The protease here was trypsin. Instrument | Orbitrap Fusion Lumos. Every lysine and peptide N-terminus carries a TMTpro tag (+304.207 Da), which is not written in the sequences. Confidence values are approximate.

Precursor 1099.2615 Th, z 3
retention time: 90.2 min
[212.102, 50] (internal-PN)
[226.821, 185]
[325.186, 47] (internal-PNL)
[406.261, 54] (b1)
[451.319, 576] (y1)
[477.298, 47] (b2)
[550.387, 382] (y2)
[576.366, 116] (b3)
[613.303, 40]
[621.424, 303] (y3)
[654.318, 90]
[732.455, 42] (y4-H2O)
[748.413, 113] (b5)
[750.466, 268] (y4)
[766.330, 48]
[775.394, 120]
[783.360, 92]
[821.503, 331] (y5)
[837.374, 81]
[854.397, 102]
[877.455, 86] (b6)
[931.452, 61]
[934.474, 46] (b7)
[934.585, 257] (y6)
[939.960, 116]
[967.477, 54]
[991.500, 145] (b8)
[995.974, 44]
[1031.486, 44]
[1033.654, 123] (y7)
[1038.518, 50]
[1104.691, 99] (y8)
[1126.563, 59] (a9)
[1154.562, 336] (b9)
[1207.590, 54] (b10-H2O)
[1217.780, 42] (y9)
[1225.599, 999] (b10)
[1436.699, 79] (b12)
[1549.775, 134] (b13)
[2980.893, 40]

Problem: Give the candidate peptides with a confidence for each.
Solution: TAVGDEGGYAPNLGSNAEALAVIAEAVK
Estimated confidence: high

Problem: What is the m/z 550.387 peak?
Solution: It is y2 at m/z 550.387: the last 2 residues (VK), charge 1+.

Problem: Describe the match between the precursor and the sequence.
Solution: The deviation from the calculated m/z of 1099.2604 is +1.0 ppm.